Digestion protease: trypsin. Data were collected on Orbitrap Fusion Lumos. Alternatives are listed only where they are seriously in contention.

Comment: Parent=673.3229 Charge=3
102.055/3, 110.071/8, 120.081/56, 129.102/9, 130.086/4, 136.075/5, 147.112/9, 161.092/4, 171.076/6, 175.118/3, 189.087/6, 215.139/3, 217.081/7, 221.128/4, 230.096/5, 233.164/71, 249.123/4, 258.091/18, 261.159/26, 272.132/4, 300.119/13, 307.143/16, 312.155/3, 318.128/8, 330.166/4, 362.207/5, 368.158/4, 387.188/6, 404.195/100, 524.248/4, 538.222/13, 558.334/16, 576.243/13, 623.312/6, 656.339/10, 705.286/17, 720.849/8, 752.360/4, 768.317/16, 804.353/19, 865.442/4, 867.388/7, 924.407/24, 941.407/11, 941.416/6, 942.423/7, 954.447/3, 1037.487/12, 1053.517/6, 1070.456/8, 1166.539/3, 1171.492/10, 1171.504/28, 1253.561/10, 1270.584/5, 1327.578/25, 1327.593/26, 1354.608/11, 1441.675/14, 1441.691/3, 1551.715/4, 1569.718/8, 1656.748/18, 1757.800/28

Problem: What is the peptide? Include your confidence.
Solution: LFTSELGVTEHVEGDPC(cam)K (99%)

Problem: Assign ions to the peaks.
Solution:
102.055	immonium E
110.071	immonium H
120.081	immonium F
129.102	y1-H2O+
130.086	y1-NH3+
147.112	y1+
161.092	int TS-CO
171.076	int TS-H2O
189.087	int TS
217.081	int SE
221.128	int FT-CO
230.096	int PC(cam)-CO
233.164	a2+
249.123	int FT
258.091	int PC(cam)
261.159	b2+
300.119	int TSE-H2O
307.143	y2+
312.155	int SEL-H2O
318.128	int TSE
330.166	int SEL
362.207	b3+
368.158	int TEH
387.188	int SELG
404.195	y3+
576.243	y5+
705.286	y6+
720.849	y13++
804.353	y7+
941.416	y8+
942.423	y8+ isotope
1070.456	y9+
1171.504	y10+
1327.593	y12+
1551.715	y14-H2O+
1569.718	y14+
1656.748	y15+
1757.800	y16+

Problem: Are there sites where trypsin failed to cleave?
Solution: The peptide contains none.

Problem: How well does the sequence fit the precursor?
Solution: Compared with the calculated m/z (673.3227), the error amounts to +0.3 ppm.

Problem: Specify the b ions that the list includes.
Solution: b2 and b3.

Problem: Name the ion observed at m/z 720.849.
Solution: Ion y13++ is the peak at m/z 720.849: the last 13 residues (LGVTEHVEGDPCK), charge 2+.